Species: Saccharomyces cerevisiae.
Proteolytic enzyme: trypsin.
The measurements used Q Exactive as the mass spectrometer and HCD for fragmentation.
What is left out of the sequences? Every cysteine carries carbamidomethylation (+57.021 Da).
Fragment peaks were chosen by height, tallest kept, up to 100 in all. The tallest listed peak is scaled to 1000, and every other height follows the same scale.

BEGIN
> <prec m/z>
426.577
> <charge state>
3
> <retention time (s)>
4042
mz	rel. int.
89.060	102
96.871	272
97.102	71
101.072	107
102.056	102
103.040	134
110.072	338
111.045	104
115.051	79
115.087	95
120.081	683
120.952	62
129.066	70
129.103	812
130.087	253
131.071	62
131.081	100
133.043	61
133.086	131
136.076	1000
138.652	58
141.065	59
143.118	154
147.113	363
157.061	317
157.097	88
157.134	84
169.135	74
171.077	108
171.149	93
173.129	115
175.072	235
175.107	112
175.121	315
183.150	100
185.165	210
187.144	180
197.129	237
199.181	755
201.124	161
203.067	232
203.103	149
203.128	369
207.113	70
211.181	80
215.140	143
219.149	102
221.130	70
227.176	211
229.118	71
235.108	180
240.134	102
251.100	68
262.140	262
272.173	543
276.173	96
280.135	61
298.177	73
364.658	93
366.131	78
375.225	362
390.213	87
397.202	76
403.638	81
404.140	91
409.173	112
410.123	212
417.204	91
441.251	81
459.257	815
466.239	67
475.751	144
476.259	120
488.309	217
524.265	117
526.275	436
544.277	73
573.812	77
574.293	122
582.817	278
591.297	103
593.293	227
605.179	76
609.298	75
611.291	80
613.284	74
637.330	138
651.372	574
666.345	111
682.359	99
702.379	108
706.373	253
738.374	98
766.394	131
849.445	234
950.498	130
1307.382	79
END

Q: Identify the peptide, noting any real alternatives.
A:
  ILTTFKDPSQK [very high]

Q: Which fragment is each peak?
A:
m/z 147.113: y1
m/z 459.257: y4
m/z 702.379: y6
m/z 849.445: y7
m/z 950.498: y8
m/z 475.751: y8^2
m/z 526.275: y9^2
m/z 582.817: y10^2
m/z 227.176: b2
m/z 129.103: y1-H2O
m/z 130.087: y1-NH3
m/z 441.251: y4-H2O
m/z 221.130: y4-H2O^2
m/z 573.812: y10-H2O^2
m/z 199.181: a2
m/z 101.072: immonium Q
m/z 120.081: immonium F

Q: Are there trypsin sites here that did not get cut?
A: No cut occurred after K6, so the count is 1.

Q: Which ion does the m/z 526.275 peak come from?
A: The peak at m/z 526.275 is y9^2: the last 9 residues (TTFKDPSQK), charge 2+.

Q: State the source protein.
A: NET1-associated nuclear protein 1 (NAN1, Q02931), residues 153 to 163.

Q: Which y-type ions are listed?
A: y1, y4, y6, y7, y8, y9 and y10.